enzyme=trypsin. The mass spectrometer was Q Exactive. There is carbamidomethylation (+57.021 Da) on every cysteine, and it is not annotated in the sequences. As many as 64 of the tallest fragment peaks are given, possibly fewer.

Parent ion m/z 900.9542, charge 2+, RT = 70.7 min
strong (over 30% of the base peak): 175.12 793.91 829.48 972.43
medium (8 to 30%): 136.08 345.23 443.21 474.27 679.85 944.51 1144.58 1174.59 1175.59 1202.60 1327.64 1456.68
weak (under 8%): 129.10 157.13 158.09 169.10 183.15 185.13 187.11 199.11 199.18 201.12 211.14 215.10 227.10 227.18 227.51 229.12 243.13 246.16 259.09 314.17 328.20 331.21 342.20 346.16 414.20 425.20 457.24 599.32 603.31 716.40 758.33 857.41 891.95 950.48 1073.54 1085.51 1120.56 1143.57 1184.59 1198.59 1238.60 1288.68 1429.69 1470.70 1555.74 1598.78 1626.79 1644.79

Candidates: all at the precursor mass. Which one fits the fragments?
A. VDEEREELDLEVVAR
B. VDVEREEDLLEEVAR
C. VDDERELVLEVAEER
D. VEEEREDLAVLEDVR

B, that is, VDVEREEDLLEEVAR. The matched b and y ions number 9 for A, 24 for B, 8 for C and 3 for D.

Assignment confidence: very high
Ion assignments:
y(1)	175.12
y(2)	246.16
y(3)	345.23
y(4)	474.27
y(5)	603.31
y(6)	716.40
y(7)	829.48
y(8)	944.51
y(9)	1073.54
y(10)	1202.60
y(11)²⁺	679.85
y(13)²⁺	793.91
b(2)	215.10
b(3)	314.17
b(4)	443.21
b(5)	599.32
b(7)	857.41
b(8)	972.43
b(9)	1085.51
b(10)	1198.59
b(11)	1327.64
b(12)	1456.68
b(13)	1555.74
b(14)	1626.79
y(1)-NH3	158.09
y(3)-NH3	328.20
y(4)-NH3	457.24
y(10)-H2O	1184.59
y(12)-NH3	1470.70
b(4)-H2O	425.20
a(2)	187.11
precursor-H2O²⁺	891.95
int LL-CO	199.18
int VE-CO	201.12
int LL	227.18
int VE	229.12
int LE	243.13
int EE	259.09
int DLL	342.20